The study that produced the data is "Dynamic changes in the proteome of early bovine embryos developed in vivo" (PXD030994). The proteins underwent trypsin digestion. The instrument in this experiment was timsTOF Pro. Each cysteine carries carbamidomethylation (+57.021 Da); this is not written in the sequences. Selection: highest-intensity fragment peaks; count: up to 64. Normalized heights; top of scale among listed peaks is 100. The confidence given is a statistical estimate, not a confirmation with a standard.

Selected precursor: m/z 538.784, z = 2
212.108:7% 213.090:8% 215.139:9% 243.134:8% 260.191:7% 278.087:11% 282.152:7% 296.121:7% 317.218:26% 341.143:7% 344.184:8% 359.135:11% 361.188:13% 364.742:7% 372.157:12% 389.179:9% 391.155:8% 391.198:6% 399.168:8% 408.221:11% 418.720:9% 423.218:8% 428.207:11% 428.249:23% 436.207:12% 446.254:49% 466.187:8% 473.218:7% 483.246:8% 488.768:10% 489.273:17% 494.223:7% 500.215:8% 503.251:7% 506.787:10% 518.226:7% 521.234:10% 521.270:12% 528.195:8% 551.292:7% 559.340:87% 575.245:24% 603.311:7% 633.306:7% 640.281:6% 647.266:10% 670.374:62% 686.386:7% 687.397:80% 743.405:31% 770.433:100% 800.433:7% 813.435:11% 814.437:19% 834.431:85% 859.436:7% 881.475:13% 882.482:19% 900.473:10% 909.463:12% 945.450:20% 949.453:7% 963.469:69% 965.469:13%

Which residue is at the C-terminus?
Lysine (K).

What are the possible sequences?
LEM(+15.99)QIEGLK
Reliability: confident, 99%

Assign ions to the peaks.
{"215.139": "a2", "243.134": "b2", "260.191": "y2", "317.218": "y3", "372.157": "b3-H2O", "389.179": "int(M(+15.99)QI)", "428.207": "int(QIEG)", "428.249": "y4-H2O", "446.254": "y4", "500.215": "b4-H2O", "506.787": "precursor-CH4SO 2+", "518.226": "b4", "559.340": "y5", "670.374": "y6-NH3", "687.397": "y6", "770.433": "y7-CH4SO", "834.431": "y7", "945.450": "y8-H2O", "963.469": "y8"}

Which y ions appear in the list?
y2, y3, y4, y5, y6, y7 and y8.